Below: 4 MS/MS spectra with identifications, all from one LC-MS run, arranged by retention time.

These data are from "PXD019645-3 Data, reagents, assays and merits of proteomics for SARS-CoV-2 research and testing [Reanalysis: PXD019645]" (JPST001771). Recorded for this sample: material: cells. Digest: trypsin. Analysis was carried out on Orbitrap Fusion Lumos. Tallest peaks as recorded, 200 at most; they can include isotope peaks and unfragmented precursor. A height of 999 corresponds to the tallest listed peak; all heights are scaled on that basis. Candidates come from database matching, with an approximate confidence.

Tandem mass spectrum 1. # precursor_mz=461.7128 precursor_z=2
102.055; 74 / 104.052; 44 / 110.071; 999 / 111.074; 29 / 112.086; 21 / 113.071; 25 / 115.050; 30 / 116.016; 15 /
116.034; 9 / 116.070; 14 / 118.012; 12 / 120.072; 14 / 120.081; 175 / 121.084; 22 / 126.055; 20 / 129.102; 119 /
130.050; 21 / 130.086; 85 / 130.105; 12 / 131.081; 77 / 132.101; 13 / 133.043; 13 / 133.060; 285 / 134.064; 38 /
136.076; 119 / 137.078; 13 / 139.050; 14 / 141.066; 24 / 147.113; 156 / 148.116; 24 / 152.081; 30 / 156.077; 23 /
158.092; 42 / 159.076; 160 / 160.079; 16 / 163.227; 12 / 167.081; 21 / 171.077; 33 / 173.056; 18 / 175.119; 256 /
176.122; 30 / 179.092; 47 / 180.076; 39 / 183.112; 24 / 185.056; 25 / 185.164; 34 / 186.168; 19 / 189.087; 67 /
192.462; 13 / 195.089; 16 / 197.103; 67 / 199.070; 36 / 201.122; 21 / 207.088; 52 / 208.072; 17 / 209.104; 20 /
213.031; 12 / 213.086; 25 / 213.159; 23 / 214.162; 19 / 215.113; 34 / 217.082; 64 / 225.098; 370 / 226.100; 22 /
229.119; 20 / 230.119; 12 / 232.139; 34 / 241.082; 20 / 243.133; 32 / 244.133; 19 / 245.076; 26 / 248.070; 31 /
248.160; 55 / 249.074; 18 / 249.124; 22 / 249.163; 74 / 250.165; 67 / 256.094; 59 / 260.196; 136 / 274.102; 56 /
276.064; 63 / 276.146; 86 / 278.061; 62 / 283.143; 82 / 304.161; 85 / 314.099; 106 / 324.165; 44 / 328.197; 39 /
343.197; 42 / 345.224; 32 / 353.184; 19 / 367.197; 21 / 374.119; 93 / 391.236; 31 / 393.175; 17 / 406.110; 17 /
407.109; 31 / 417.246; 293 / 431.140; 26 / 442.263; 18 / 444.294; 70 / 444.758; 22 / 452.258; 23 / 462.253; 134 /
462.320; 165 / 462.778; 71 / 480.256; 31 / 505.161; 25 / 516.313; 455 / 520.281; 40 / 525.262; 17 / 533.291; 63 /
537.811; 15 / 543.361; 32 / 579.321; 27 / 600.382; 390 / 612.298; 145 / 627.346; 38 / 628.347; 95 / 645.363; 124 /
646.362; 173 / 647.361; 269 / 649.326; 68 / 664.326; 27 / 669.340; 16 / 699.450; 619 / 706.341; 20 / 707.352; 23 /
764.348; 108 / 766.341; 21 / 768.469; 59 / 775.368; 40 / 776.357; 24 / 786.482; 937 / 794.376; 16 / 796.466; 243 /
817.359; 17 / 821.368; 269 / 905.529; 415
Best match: TGDEEMLK (highly likely)
Modifications: none
Chemical formula: C37H63N9O16S
Peak identities: 102.055 is Imm-E; 104.052 is Imm-M; 129.102 is y1-H2O; 130.086 is y1-NH3; 130.105 is y1-H2O iso1; 131.081 is a2; 141.066 is b2-H2O; 147.113 is y1; 148.116 is y1 iso1; 159.076 is b2; 160.079 is b2 iso1; 256.094 is b3-H2O; 260.196 is y2; 274.102 is b3; 391.236 is y3; 520.281 is y4; 649.326 is y5; 764.348 is y6; 821.368 is y7

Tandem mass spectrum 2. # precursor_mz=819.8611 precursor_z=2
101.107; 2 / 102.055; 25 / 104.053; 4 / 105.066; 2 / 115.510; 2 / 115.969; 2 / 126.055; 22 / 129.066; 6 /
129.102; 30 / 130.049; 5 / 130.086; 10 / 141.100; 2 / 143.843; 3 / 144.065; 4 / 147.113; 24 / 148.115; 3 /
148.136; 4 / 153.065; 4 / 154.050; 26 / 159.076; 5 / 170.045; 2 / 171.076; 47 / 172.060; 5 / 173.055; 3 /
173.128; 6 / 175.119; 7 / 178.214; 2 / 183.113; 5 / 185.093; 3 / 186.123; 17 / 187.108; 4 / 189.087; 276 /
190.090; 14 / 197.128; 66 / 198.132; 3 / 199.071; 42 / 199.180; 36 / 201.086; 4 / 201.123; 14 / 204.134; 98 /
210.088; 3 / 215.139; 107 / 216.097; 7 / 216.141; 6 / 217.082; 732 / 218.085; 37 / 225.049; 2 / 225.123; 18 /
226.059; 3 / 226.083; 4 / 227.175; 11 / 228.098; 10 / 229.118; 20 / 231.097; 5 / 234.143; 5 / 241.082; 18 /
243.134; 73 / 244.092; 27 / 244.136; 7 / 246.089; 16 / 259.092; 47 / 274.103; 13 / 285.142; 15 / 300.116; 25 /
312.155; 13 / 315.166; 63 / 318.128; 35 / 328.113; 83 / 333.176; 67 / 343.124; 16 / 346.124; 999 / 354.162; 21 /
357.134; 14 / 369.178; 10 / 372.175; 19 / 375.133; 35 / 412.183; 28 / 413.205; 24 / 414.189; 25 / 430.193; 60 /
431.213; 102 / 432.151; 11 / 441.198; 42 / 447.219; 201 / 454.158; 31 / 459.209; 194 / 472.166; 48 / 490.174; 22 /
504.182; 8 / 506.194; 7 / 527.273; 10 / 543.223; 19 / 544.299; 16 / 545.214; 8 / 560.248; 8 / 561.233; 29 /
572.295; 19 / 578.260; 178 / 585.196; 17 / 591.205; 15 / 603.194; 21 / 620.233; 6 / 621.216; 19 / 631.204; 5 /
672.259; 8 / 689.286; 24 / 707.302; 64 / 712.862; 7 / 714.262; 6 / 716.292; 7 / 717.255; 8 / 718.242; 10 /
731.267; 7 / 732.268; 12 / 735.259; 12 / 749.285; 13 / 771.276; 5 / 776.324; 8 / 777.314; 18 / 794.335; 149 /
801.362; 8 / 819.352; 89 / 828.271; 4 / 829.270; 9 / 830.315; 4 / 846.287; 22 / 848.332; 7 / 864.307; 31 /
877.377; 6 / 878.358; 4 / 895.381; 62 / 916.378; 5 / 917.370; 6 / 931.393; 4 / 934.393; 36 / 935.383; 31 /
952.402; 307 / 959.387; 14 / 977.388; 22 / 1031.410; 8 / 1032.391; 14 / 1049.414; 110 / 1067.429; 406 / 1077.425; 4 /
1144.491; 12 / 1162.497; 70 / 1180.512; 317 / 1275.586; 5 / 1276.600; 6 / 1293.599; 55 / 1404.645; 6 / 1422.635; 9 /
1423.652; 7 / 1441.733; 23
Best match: SEEIIDGTSEMNEGK (almost certain)
Modifications: none
Chemical formula: C65H107N17O30S
Peak identities: 101.107 is Imm-K; 102.055 is Imm-E; 104.053 is Imm-M; 129.102 is y1-H2O; 130.086 is y1-NH3; 147.113 is y1; 148.115 is y1 iso1; 159.076 is internal GT; 173.055 is internal DG; 186.123 is y2-H2O; 187.108 is y2-NH3; 189.087 is a2; 190.090 is a2 iso1; 199.071 is b2-H2O; 199.180 is internal II-CO; 201.123 is internal ID-CO; 204.134 is y2; 215.139 is internal EI-CO; 216.097 is internal NE-CO; 216.141 is internal EI-CO iso1; 217.082 is b2; 218.085 is b2 iso1; 225.123 is internal EI-H2O; 226.083 is internal NE-H2O; 227.175 is internal II; 229.118 is internal ID; 231.097 is internal EE-CO; 241.082 is internal EE-H2O; 243.134 is internal EI; 244.092 is internal NE; 244.136 is internal EI iso1; 246.089 is internal MN; 259.092 is internal EE; 274.103 is internal DGT; 315.166 is y3-H2O; 318.128 is a3; 328.113 is b3-H2O; 333.176 is y3; 346.124 is b3; 372.175 is internal EEI; 375.133 is internal EMN; 430.193 is y4-NH3; 431.213 is a4; 432.151 is internal MNEG; 441.198 is b4-H2O; 447.219 is y4; 459.209 is b4; 544.299 is a5; 560.248 is y5-H2O; 561.233 is y5-NH3; 572.295 is b5; 578.260 is y5; 689.286 is y6-H2O; 707.302 is y6; 776.324 is y7-H2O; 777.314 is y7-NH3; 794.335 is y7; 877.377 is y8-H2O; 878.358 is y8-NH3; 895.381 is y8; 934.393 is y9-H2O; 935.383 is y9-NH3; 952.402 is y9; 1049.414 is y10-H2O; 1067.429 is y10; 1162.497 is y11-H2O; 1180.512 is y11; 1275.586 is y12-H2O; 1276.600 is y12-H2O iso1; 1293.599 is y12; 1422.635 is y13

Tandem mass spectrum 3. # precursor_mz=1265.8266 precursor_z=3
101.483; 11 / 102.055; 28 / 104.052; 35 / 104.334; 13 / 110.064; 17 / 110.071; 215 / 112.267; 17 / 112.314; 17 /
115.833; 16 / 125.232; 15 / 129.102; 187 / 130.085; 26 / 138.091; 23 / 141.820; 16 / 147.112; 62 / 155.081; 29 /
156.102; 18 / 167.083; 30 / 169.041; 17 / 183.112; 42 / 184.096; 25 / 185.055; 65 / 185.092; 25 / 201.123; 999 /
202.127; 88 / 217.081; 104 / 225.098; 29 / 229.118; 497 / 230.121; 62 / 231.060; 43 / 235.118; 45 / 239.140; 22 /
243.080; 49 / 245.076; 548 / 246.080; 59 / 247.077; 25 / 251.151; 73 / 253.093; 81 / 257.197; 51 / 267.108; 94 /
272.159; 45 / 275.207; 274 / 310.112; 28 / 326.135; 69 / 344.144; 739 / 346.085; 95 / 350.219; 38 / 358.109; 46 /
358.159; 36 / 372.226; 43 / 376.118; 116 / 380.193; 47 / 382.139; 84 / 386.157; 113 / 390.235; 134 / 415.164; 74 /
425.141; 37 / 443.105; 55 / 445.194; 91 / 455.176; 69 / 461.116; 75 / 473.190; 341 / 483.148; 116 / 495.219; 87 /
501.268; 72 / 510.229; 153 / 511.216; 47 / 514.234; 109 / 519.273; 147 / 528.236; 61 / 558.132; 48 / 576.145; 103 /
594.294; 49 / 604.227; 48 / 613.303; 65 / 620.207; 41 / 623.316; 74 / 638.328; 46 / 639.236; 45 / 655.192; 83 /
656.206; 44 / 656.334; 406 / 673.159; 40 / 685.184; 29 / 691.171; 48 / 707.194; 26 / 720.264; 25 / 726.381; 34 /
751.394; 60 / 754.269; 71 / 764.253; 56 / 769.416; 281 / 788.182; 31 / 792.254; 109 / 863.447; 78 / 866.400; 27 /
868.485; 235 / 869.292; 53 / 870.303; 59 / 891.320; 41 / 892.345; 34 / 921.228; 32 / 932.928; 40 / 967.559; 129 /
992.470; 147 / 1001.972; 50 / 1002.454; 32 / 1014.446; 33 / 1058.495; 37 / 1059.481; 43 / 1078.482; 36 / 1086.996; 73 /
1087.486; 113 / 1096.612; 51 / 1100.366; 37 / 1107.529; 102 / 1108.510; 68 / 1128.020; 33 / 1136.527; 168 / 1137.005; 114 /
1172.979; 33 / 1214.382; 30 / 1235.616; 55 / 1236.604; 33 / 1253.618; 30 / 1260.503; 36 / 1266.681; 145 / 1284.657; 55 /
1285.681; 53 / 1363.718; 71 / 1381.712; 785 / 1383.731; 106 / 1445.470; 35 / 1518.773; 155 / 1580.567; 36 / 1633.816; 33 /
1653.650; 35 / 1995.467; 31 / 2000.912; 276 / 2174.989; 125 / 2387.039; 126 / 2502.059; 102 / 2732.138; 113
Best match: DLDEMDDDDDDDDVGDHDDDHPGMEVVLHEDKK (almost certain)
Modifications: none
Chemical formula: C151H223N41O70S2
Peak identities: 102.055 is Imm-E; 104.052 is Imm-M; 110.071 is Imm-H; 129.102 is y1-H2O; 130.085 is y1-NH3; 147.112 is y1; 155.081 is internal PG; 201.123 is a2; 202.127 is a2 iso1; 217.081 is internal DE-CO; 225.098 is internal DH-CO; 229.118 is b2; 230.121 is b2 iso1; 231.060 is internal DD; 235.118 is internal HP; 245.076 is internal DE; 246.080 is internal DE iso1; 247.077 is internal MD; 251.151 is internal LH; 253.093 is internal DH; 257.197 is y2-H2O; 267.108 is internal HE; 275.207 is y2; 310.112 is internal GDH; 326.135 is b3-H2O; 344.144 is b3; 346.085 is internal DDD; 350.219 is internal VLH; 358.109 is internal DEM-H2O; 358.159 is internal LDE; 372.226 is y3-H2O; 376.118 is internal DEM; 380.193 is internal LHE; 390.235 is y3; 415.164 is internal PGME; 425.141 is internal GDHD; 445.194 is a4; 455.176 is b4-H2O; 461.116 is internal DDDD; 473.190 is b4; 483.148 is internal DHDD; 495.219 is internal LHED; 501.268 is y4-H2O; 510.229 is internal HEDK; 514.234 is internal PGMEV; 519.273 is y4; 604.227 is b5; 613.303 is internal PGMEVV; 638.328 is y5-H2O; 656.334 is y5; 769.416 is y6; 866.400 is y15-NH3^2+; 868.485 is y7; 967.559 is y8; 1078.482 is y19-NH3^2+; 1086.996 is y19^2+; 1096.612 is y9; 1136.527 is y20^2+; 1284.657 is y11; 1363.718 is y12-H2O; 1381.712 is y12; 1518.773 is y13; 1633.816 is y14; 1653.650 is y29-NH3^2+; 2000.912 is y17; 2387.039 is y21; 2502.059 is y22; 2732.138 is y24

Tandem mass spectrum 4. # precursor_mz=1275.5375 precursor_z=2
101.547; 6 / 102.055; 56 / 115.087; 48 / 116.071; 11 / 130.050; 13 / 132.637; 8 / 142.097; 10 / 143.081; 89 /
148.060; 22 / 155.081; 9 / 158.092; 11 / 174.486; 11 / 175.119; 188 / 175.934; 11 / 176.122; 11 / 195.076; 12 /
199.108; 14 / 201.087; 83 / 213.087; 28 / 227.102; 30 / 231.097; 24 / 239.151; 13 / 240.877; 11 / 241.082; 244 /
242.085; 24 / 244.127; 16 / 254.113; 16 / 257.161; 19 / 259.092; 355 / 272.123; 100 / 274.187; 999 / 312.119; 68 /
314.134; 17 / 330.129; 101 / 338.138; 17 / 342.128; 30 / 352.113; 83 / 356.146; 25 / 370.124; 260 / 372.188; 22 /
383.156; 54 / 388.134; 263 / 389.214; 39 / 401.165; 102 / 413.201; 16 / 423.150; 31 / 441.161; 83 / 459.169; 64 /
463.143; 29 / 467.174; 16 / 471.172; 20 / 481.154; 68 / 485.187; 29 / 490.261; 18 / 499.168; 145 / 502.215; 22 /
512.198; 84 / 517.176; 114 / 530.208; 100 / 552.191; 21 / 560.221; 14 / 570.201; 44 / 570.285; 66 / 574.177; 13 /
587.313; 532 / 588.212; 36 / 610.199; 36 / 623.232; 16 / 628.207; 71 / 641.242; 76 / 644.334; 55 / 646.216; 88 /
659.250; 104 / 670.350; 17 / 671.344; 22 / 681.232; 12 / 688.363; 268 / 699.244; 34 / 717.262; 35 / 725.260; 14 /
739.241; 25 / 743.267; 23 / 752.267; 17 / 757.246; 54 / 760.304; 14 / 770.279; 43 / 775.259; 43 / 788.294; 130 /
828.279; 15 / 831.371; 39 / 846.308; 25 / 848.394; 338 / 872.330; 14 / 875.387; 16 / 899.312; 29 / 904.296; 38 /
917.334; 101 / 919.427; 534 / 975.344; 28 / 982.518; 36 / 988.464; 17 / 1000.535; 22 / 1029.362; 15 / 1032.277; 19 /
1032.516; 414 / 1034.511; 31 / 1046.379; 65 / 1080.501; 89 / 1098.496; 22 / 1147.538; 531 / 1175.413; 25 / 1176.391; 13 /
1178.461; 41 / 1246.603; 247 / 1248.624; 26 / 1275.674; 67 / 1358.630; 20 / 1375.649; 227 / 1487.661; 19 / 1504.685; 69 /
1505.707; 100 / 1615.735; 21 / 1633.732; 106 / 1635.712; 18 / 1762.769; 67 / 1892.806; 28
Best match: AAEEEEEEEEEVDLAC(+57.02)TPTDVR (almost certain)
Modifications: carbamidomethylation on C16
Chemical formula: C102H160N26O48S
Peak identities: 102.055 is Imm-E; 115.087 is a2; 143.081 is b2; 158.092 is y1-NH3; 175.119 is y1; 176.122 is y1 iso1; 199.108 is internal TP; 201.087 is internal AE; 231.097 is internal EE-CO; 241.082 is internal EE-H2O; 242.085 is internal EE-H2O iso1; 244.127 is a3; 254.113 is b3-H2O; 257.161 is y2-NH3; 259.092 is internal EE; 272.123 is b3; 274.187 is y2; 312.119 is internal AEE-H2O; 314.134 is internal PTD; 330.129 is internal AEE; 370.124 is internal EEE-H2O; 372.188 is y3-NH3; 383.156 is b4-H2O; 388.134 is internal EEE; 389.214 is y3; 401.165 is b4; 413.201 is internal PTDV; 459.169 is internal AEEE; 490.261 is y4; 502.215 is a5; 512.198 is b5-H2O; 517.176 is internal EEEE; 530.208 is b5; 570.285 is y5-NH3; 587.313 is y5; 641.242 is b6-H2O; 659.250 is b6; 670.350 is y6-H2O; 688.363 is y6; 770.279 is b7-H2O; 788.294 is b7; 831.371 is y7-NH3; 848.394 is y7; 917.334 is b8; 919.427 is y8; 1032.516 is y9; 1046.379 is b9; 1147.538 is y10; 1175.413 is b10; 1246.603 is y11; 1358.630 is y12-NH3; 1375.649 is y12; 1487.661 is y13-NH3; 1504.685 is y13; 1615.735 is y14-H2O; 1633.732 is y14; 1762.769 is y15